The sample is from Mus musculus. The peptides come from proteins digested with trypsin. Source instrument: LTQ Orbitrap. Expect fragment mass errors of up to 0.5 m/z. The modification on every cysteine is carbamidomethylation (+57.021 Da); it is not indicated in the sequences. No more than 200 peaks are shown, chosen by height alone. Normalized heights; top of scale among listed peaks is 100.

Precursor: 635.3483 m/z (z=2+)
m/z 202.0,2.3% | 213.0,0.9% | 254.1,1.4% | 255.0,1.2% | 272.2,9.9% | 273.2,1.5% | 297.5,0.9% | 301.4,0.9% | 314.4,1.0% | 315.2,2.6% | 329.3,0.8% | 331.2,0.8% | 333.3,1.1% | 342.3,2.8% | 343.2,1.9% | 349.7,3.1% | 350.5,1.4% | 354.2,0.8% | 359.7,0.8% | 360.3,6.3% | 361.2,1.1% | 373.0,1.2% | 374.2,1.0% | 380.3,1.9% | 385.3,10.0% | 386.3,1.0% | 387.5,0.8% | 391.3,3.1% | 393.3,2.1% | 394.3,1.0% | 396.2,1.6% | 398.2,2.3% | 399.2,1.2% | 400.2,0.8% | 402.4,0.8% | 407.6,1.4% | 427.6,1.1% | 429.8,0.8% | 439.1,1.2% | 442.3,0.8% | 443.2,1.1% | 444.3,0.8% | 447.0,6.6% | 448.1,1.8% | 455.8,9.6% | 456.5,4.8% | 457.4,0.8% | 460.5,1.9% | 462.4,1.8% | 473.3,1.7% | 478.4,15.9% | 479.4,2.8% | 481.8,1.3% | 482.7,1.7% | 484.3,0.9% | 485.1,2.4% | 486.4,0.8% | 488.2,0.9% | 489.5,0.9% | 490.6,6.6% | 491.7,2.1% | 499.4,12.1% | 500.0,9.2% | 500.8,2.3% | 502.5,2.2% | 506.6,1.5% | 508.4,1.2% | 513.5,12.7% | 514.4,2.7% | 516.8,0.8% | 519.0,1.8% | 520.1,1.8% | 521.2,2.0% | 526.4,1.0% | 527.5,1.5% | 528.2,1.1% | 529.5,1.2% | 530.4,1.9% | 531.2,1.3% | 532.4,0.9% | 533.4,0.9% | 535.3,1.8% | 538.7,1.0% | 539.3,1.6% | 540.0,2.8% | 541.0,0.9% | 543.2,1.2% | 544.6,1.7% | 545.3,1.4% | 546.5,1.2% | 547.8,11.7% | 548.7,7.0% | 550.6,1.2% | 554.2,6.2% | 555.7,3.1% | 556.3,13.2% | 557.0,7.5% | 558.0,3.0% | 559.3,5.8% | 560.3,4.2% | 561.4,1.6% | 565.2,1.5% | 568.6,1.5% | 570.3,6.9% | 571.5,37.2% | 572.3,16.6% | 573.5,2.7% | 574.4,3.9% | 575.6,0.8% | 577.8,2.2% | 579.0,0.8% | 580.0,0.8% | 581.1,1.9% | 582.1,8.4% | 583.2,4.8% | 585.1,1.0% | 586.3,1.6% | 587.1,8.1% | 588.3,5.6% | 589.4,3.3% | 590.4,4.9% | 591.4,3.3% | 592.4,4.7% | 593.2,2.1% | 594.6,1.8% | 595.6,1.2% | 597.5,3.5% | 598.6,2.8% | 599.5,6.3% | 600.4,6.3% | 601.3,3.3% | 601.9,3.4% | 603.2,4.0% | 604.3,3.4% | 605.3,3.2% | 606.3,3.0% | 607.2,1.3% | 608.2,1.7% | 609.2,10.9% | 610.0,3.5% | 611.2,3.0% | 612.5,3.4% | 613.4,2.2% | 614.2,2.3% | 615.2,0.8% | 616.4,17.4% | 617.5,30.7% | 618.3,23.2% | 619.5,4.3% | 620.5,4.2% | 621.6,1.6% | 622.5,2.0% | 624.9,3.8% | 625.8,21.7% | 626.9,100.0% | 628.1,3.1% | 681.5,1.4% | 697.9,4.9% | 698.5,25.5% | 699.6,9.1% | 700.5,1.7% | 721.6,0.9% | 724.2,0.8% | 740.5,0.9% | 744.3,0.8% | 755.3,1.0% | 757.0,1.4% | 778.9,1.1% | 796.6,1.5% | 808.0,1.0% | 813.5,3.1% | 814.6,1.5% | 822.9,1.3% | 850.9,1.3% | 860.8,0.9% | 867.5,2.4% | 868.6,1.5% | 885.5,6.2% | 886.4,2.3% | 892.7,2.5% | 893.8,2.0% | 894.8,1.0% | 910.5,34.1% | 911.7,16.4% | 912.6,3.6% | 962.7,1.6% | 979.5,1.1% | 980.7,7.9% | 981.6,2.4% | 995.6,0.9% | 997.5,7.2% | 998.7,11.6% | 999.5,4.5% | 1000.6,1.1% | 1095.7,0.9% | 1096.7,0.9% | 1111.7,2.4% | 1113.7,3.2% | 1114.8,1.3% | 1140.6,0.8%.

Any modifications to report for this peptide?
No modifications to list.

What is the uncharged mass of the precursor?
Computed: 1268.682 Da. Method: (m/z − 1.00728) × 2.

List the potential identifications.
  SANSPDGKKLPR, probability 0.99

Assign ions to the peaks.
910.5 is y8, 698.5 is y6, 572.3 is b6, 911.7 is y8 isotope, 556.3 is y10^2, 513.5 is y4, 499.4 is y9^2, 998.7 is b10, 385.3 is y3, 272.2 is y2, 455.8 is y8^2, 500.0 is b10^2, 699.6 is y6 isotope, 554.2 is b6-18, 885.5 is b9, 999.5 is b10 isotope, 813.5 is y7, 514.4 is y4 isotope, 892.7 is y8-18, 867.5 is b9-18, 1111.7 is y10, 886.4 is b9 isotope, 868.6 is b9-18 isotope, 814.6 is y7 isotope, 386.3 is y3 isotope

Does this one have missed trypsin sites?
2 altogether: after K8 and K9.

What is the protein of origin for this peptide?
Elongation factor 2 (Eef2, P58252), residues 276 to 287.

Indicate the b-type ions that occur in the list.
b6, b9 and b10.

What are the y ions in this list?
y2, y3, y4, y6, y7, y8, y9 and y10.